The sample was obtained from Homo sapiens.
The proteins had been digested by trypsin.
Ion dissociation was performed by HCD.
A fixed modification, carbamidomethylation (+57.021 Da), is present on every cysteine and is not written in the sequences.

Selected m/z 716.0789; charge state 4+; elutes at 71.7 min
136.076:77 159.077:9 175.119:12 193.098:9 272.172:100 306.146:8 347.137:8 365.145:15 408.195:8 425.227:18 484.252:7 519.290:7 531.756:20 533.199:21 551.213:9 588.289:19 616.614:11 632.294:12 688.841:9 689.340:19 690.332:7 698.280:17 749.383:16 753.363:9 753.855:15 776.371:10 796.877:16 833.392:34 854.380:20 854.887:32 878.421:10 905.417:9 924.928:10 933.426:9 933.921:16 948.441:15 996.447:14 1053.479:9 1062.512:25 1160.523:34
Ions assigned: 519.290: y4 | 749.383: y6 | 878.421: y7 | 1062.512: y9 | 531.756: y9++ | 632.294: y11++ | 688.841: y12++ | 753.363: y13++ | 796.877: y14++ | 854.380: y15++ | 933.426: y17++ | 425.227: b4 | 588.289: b5 | 689.340: b6 | 776.371: b7 | 833.392: b8 | 996.447: b9 | 1053.479: b10 | 948.441: y8-NH3 | 408.195: b4-NH3 | 159.077: internal GT | 365.145: internal SGYG | 136.076: immonium Y | 854.887: y15++ iso1 | 933.921: y17++ iso1
Ranked matches:
1) RGPNYTSGYGTN[Deamidated]SELSNPSETESERK (99%)
Share of listed intensity explained: 62% | Bond coverage: 16 of 25 | Organism: Homo sapiens | Observed mass: 2860.286 Da | Residues the ladder does not order: R1-N4, S16-N17, P18-S19, T21-E22, S23-K26